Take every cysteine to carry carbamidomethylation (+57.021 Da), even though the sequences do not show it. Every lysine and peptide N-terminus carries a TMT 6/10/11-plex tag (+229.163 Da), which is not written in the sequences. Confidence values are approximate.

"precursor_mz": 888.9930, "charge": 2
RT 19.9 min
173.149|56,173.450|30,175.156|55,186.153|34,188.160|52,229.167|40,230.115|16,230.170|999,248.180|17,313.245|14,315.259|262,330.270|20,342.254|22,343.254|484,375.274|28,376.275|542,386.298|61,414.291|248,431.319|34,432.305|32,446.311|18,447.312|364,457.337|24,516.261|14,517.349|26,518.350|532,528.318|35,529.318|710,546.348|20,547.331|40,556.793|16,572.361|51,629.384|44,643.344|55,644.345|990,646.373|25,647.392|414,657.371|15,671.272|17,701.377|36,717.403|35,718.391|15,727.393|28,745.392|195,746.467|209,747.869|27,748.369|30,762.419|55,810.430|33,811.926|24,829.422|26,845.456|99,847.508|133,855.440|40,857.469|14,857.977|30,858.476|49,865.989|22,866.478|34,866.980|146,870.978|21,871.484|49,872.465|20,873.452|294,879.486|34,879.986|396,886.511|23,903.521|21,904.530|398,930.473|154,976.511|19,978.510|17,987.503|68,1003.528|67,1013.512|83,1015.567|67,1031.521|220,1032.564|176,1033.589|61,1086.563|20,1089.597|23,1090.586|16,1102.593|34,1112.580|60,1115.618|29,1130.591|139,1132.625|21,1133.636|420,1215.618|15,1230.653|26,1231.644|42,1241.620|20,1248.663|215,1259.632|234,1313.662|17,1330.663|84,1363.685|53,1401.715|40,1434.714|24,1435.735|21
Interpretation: LADDTQGTVEAAK
ID confidence: confident, 99%
PTMs: only the fixed ones
Elemental formula: C70[13C]8H131N17[15N]2O27
Bond coverage: 12 of 12
Ion assignments:
y1	376.275
y2	447.312
y3	518.350
y4	647.392
y5	746.467
y6	847.508
y7	904.530
y9	1133.636
y10	1248.663
y11	1363.685
y12	1434.714
b1	343.254
b2	414.291
b3	529.318
b4	644.345
b5	745.392
b6	873.452
b7	930.473
b8	1031.521
b9	1130.591
b10	1259.632
b11	1330.663
b12	1401.715
y4-H2O	629.384
y7-H2O	886.511
y8-NH3	1015.567
y9-H2O	1115.618
y10-H2O	1230.653
y10-NH3	1231.644
b6-H2O	855.440
b8-H2O	1013.512
b9-H2O	1112.580
b10-H2O	1241.620
a1	315.259
a2	386.298
a5	717.403
a6	845.456
a8	1003.528
a9	1102.593
p-H2O^2+	879.986
int TQ	230.115
cleaved tag	230.170

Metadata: Biological source: Arabidopsis thaliana. Liquid nitrogen grinding, urea lysis, TCA precipitation, trypsin digestion, TMT 6-plex labelling, high pH RP-HPLC into 18 fractions, nanoLC-MS/MS on Q Exactive with EASY-nLC 1000. Recorded for this sample: material: seedling. Digestion enzyme: trypsin. Acquired on Q Exactive with HCD.